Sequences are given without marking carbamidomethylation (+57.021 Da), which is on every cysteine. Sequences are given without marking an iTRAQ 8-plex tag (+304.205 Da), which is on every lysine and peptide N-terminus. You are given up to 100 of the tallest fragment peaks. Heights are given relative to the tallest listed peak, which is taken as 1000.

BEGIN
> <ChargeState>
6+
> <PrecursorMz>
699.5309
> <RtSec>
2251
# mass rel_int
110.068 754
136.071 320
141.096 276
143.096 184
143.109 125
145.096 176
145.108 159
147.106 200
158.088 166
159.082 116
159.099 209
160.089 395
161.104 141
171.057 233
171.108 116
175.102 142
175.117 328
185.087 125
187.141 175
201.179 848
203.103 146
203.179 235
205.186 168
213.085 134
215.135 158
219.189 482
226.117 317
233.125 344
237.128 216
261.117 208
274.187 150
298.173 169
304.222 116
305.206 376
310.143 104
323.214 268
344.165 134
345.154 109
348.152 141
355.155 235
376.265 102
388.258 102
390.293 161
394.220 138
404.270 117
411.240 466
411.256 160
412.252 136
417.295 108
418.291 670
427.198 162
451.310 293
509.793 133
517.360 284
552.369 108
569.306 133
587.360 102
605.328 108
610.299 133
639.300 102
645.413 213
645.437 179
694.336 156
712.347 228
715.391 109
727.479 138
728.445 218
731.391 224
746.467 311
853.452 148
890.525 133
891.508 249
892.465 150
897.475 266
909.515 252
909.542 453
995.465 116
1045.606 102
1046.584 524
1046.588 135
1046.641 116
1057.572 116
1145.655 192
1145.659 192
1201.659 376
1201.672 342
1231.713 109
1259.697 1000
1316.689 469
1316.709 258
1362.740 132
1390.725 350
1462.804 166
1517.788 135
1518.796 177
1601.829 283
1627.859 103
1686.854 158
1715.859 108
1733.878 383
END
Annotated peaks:
mz,ion
1259.697,b8
110.068,Imm-H
418.291,b1
411.240,y3
909.542,b5
1733.878,b13
1390.725,b9
1201.672,y7
175.117,y1
746.467,b4
517.360,b2
1601.829,b12-H2O
891.508,b5-H2O
712.347,y5
731.391,b10^2
728.445,b4-H2O
645.413,b3
1145.659,b7
1518.796,b11
390.293,a1
694.336,y5-H2O
274.187,y2
394.220,y3-NH3
1046.588,b6
1362.740,a9
345.154,int(VNM)
1715.859,b13-H2O
Ranked matches: {"IVQTYHVNMAGTNPYTTITPQEINGKWDHVR": 0.99}
Formula: C173[13C]14H291N51[15N]2O54S
Theoretical neutral mass: 4191.1785 Da
Precursor error: -8.8 ppm
Matched intensity: 36%
Bond coverage: 17 of 30
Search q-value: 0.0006
Protein match: Alpha-actinin-1 (Actn1, Q7TPR4)
Protein's organism: Mus musculus
Observed mass: 4191.142 Da

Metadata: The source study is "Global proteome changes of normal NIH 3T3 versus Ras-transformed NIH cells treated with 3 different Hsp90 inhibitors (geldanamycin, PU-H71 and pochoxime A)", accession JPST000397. Species sampled: Mus musculus. Recorded for this sample: material: cultured fibroblast cells; time: 24 h treatment; medium: DMEM with 10% fetal bovine serum; mixed in run: normal NIH-3T3 and Ras-transformed NIH-3T3 cells treated with vehicle (DMSO), geldanamycin, PU-H71 or pochoxime A. The digestion used trypsin. The measurements were made on TripleTOF 5600.